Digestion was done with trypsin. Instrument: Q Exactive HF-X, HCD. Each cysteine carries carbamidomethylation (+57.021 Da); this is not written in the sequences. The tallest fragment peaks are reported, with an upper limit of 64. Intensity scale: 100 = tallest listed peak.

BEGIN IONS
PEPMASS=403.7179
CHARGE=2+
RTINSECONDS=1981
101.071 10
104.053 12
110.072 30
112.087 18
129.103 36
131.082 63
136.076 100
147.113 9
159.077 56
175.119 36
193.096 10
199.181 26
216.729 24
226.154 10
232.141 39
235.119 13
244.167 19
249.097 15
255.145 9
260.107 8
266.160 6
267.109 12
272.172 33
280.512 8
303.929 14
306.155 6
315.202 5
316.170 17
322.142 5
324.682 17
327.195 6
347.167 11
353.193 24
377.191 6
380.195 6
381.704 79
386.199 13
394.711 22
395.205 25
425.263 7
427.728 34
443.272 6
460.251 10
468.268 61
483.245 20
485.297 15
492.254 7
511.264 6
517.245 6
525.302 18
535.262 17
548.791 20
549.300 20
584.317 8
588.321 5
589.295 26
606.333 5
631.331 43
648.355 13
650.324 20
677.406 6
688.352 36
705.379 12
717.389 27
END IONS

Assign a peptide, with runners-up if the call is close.
TGYGRPR (95%)

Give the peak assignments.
{"immonium R-NH3": 112.09, "a2": 131.08, "immonium Y": 136.08, "b2": 159.08, "y1": 175.12, "y2-NH3": 255.15, "y2": 272.17, "y5-NH3^2": 316.17, "b3": 322.14, "y5^2": 324.68, "y6^2": 353.19, "int YGR": 377.19, "precursor-H2O^2": 394.71, "precursor-NH3^2": 395.21, "y4-NH3": 468.27, "y4": 485.30, "b5": 535.26, "y5-NH3": 631.33, "y5": 648.36, "y6-NH3": 688.35, "y6": 705.38}

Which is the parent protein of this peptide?
Transgelin (Tagln, P37804), residues 191 to 197.

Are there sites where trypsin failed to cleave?
None present.

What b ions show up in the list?
b2, b3 and b5.

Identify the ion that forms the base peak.
The annotation at m/z 136.076 is immonium Y, which stands for the immonium ion of tyrosine.